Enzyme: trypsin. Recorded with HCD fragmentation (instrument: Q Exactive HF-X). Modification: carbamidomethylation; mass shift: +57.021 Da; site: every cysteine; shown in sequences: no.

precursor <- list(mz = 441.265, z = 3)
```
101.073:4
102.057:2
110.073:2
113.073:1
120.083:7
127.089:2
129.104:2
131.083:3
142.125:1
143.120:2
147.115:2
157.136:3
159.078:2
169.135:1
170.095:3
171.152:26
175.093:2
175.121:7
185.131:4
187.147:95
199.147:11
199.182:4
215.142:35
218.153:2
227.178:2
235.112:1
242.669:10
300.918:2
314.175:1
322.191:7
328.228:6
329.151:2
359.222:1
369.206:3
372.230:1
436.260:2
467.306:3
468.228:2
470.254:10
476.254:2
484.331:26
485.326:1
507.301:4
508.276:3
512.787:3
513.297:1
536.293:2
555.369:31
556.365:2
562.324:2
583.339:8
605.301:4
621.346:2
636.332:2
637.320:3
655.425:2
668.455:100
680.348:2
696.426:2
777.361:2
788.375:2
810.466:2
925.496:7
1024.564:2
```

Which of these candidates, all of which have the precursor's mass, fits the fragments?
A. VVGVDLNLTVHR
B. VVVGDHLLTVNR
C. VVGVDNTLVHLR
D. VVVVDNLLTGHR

D
b and y ion matches: 6 for A, 6 for B, 4 for C and 11 for D.

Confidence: firm, 99%
Peak assignments: 110.07 H immonium, 171.15 a2, 175.12 y1, 199.15 b2, 369.21 y3, 470.25 y4, 512.79 y9++, 562.32 y10++, 583.34 y5, 696.43 y6, 810.47 y7, 925.50 y8, 1024.56 y9
Likely interfering peptide: TIIAPVLR (2+), giving 215.14 b2, 328.23 b3, 484.33 y4, 555.37 y5, 668.46 y6